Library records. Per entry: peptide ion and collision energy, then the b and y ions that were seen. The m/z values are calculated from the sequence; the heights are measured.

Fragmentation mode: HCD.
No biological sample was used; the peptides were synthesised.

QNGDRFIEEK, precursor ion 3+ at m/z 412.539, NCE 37
147.1128 100 y1
243.1088 3 b2
276.1554 31 y2
405.1980 16 y3
411.2294 7 y6++
497.2536 11 y8++
518.2820 15 y4
545.2516 8 b9++
665.3505 3 y5
960.4534 3 b8

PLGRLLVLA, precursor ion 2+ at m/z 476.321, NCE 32
203.1390 30 y2
211.1441 4 b2
269.1790 4 b5++
302.2074 2 y3
325.7210 40 b6++
375.2552 30 b7++
424.2667 4 b4
431.7973 4 b8++
537.3508 4 b5
650.4348 46 b6
741.4981 36 y7
749.5032 100 b7
854.5822 29 y8
862.5873 9 b8

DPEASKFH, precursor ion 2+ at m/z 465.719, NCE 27
156.0768 100 y1
213.0870 8 b2
303.1452 6 y2
342.1296 11 b3
408.2060 60 y7++
413.1667 4 b4
431.2401 3 y3
589.3093 20 y5
718.3519 10 y6
775.3621 3 b7

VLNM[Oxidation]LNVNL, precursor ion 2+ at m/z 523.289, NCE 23
132.1019 100 y1
246.1448 63 y2
474.2381 14 b4
587.3221 35 b5
701.3651 77 b6
800.4335 59 b7
914.4764 57 b8

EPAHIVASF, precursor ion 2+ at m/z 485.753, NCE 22
166.0863 100 y1
253.1183 90 y2
324.1554 20 y3
359.6978 1 b7++
403.2138 2 b8++
421.2320 2 y8++
423.2238 2 y4
435.1987 2 b4
548.2827 3 b5
647.3511 12 b6
718.3882 22 b7
744.4039 1 y7
805.4203 24 b8

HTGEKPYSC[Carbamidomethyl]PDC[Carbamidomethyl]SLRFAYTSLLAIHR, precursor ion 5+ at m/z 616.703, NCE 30
156.5926 1 y2++
175.1190 21 y1
185.0958 1 b5+++
213.1346 5 y3++
239.1139 11 b2
248.6532 9 y4++
305.1952 13 y5++
312.1779 20 y2
361.7372 2 y6++
425.2619 42 y3
496.2990 100 y4
530.7295 6 b9++
553.2729 7 b5
603.3260 2 y15+++
609.3831 61 y5
636.7693 6 b11++
645.9540 5 b16+++
669.6331 19 b17+++
727.3629 2 y18+++
757.6701 18 b19+++
786.6808 8 b20+++
809.4992 6 y7
968.4274 2 b16++
1003.9460 4 b17++
1010.5253 4 y17++
1085.4777 4 b18++
1179.5176 9 b20++

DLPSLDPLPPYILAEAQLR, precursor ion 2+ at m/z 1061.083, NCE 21
175.1190 2 y1
229.1183 1 b2
288.2030 2 y2
326.1711 3 b3
413.2031 63 b4
416.2616 2 y3
487.2987 4 y4
526.2871 9 b5
616.3413 2 y5
635.8613 13 y11++
641.3141 26 b6
687.3784 4 y6
738.3668 2 b7
740.9297 13 y13++
798.4432 6 y14++
800.4625 6 y7
851.4509 45 b8
854.9852 2 y15++
913.5466 2 y8
947.0276 100 y17++
1003.5697 1 y18++
1173.6626 3 y10
1208.6198 1 b11
1270.7155 66 y11
1321.7039 2 b12
1383.7994 2 y12
1434.7878 2 b13
1480.8522 46 y13
1505.8250 1 b14
1595.8792 19 y14
1634.8676 1 b15
1705.9047 1 b16
1708.9633 1 y15
1795.9952 1 y16
1833.9633 1 b17

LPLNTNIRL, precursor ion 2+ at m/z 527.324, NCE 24
132.1019 1 y1
211.1441 11 b2
288.2030 2 y2
324.2282 3 b3
401.2871 1 y3
422.2560 2 y7++
438.2711 2 b4
461.7771 6 b8++
470.7823 100 y8++
515.3300 3 y4
539.3188 1 b5
616.3777 6 y5
653.3617 1 b6
730.4206 17 y6
766.4457 1 b7
843.5047 19 y7
940.5574 7 y8

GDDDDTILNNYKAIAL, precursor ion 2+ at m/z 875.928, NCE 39
132.1019 93 y1
173.0557 100 b2
203.1390 86 y2
288.0826 90 b3
403.1096 60 b4
515.3552 33 y5
518.1365 41 b5
619.1842 47 b6
678.4185 7 y6
732.2682 16 b7
845.3523 5 b8
1019.5884 5 y9
1435.6335 10 b13

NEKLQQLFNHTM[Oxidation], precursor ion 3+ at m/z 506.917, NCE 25
166.0532 11 y1
243.1396 1 b4++
244.0928 12 b2
259.6050 1 y4++
267.1009 8 y2
307.1689 8 b5++
333.1392 17 y5++
371.1981 30 b6++
372.1878 3 b3
389.6812 9 y6++
404.1598 12 y3
427.7402 8 b7++
453.7105 4 y7++
485.2718 7 b4
517.7398 2 y8++
518.2028 38 y4
574.2819 4 y9++
613.3304 15 b5
626.8253 1 b10++
638.3293 29 y10++
665.2712 100 y5
677.3491 2 b11++
702.8506 13 y11++
741.3890 23 b6
778.3552 27 y6
854.4730 4 b7
906.4138 5 y7
1034.4724 1 y8
1147.5564 1 y9